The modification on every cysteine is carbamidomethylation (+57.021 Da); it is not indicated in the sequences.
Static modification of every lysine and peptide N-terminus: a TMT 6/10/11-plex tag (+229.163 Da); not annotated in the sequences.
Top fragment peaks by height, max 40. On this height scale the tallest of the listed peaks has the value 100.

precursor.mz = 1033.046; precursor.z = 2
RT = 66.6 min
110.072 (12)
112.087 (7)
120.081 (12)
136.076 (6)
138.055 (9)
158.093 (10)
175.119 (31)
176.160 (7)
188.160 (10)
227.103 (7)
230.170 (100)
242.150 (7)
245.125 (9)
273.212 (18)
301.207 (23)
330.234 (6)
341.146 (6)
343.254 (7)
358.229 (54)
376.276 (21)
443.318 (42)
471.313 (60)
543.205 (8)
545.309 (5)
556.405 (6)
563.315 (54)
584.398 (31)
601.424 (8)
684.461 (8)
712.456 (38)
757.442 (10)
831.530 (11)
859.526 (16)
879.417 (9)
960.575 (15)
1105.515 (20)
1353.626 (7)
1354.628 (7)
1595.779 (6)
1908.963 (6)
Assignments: y(1) +R at 175.119, y(5) at 563.315, y(8) +NSD at 879.417, y(10) +PE at 1105.515, y(12) +FT at 1353.626, b(1) +A at 301.207, b(2) +G at 358.229, b(3) +I at 471.313, b(4) +L at 584.398, b(5) +Q at 712.456, b(6) +F at 859.526, b(7) +T at 960.575, y(1)-17 at 158.093, y(2)-17 at 245.125, y(5)-18 at 545.309, a(1) at 273.212, a(2) at 330.234, a(3) at 443.318, a(4) at 556.405, a(5) at 684.461, a(6) at 831.530, internal PE at 227.103, internal LQ at 242.150, internal PEN at 341.146, internal PENSD at 543.205, immonium R-17 at 112.087, immonium F at 120.081, tag ion at 230.170, y(12) 13C at 1354.628
Best match: AGILQFTPENSDSTLSR
Match confidence: confident
Modifications: only the fixed ones
Calculated mass: 2064.0690 Da
Share of listed intensity explained: 86%
Protein match: Dystonin (Dst, Q91ZU6)
Protein positions: 2989-3005
Residues whose order the peaks leave open: P8-E9, N10-D12, S13-S16

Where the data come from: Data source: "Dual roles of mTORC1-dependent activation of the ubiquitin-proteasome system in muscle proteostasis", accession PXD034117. Taxon: Mus musculus. Digestion of the proteins employed trypsin. Source instrument: Q Exactive HF.